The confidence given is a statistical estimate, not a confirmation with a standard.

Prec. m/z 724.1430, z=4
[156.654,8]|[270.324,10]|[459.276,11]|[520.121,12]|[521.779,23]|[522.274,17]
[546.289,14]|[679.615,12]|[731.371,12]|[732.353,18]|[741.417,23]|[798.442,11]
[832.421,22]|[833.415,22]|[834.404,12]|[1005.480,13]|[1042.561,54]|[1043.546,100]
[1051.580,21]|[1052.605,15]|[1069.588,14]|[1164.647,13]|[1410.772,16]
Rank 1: LGQSQ(deam)LLGLGTILDVGGVQ(deam)PLTNALNDGK
P(correct): 35%
Competing matches: LGQ(deam)SQLLGLGTILDVGGVQ(deam)PLTNALNDGK, 30%; LGQSQ(deam)LLGLGTILDVGGVQPLTN(deam)ALNDGK, 10%; LGQ(deam)SQLLGLGTILDVGGVQPLTN(deam)ALNDGK, 10%
The fragments leave the site open.
Protein: D-alanyl-D-alanine carboxypeptidase (FEAC_08450, A0A0D8FWD0); Measured neutral mass: 2892.543 Da
Fragment matches (best match): 1042.561: y10, 741.417: b7, 521.779: y10++, 832.421: y8, 1051.580: b11-H2O, 1410.772: b14, 1069.588: b11, 546.289: y5, 1164.647: b12-H2O, 731.371: y7, 798.442: b8

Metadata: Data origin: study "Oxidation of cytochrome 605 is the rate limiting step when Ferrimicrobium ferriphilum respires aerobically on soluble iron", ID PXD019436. Organism: Ferrimicrobium acidiphilum DSM 19497. Cells lysed in 1% SDS with sonication, reduced with TCEP, alkylated with iodoacetamide, chloroform-methanol precipitated, trypsin digested, SepPak cleaned, basic reverse phase fractionated into 12 fractions; nano C18 LC on Orbitrap Fusion, DDA HCD. Recorded for this sample: strain: DSM 19497; material: cells. The digestion used trypsin. The mass spectrometer used was Orbitrap Fusion, with HCD as the fragmentation method.